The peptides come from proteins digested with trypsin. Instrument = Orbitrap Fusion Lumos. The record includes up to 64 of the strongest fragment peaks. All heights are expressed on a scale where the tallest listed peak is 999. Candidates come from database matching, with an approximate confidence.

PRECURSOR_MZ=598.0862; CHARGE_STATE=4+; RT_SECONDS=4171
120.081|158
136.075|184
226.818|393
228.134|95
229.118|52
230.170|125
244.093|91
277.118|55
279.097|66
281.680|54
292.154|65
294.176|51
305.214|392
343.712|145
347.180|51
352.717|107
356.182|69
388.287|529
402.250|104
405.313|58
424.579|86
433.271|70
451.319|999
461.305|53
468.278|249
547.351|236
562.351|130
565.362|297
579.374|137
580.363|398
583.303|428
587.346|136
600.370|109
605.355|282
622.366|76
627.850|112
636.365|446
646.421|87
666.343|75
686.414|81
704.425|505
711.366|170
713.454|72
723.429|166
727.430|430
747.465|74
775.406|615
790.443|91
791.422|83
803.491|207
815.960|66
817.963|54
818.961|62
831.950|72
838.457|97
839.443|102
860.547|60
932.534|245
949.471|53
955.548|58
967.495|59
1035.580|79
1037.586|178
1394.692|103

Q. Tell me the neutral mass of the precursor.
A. 2388.316 Da, the result of (m/z minus 1.00728) times 4.

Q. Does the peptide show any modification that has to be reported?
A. Yes, specifically a TMTpro tag on the N-terminus, a TMTpro tag on K5 and a TMTpro tag on K11.

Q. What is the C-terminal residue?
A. Lysine, symbol K.

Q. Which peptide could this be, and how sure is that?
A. (tmtpro)-YDQQK(tmtpro)YDIFEK(tmtpro) (secure)

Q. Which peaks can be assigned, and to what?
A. 451.319 -> y1; 580.363 -> y2; 727.430 -> y3; 955.548 -> y5; 468.278 -> b1; 583.303 -> b2; 711.366 -> b3; 636.365 -> b5++; 775.406 -> b7++; 831.950 -> b8++; 562.351 -> y2-H2O; 281.680 -> y2-H2O++; 627.850 -> b5-NH3++; 229.118 -> DI internal; 244.093 -> DQ internal; 277.118 -> FE internal; 279.097 -> YD internal; 120.081 -> imm F; 136.075 -> imm Y; 305.214 -> cleaved tag

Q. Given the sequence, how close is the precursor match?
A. That is an error of +0.4 ppm, since the calculated m/z is 598.0860.

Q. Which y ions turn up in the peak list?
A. y1, y2, y3 and y5.

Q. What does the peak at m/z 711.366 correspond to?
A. m/z 711.366, ion b3, the first 3 residues (YDQ), charge 1+.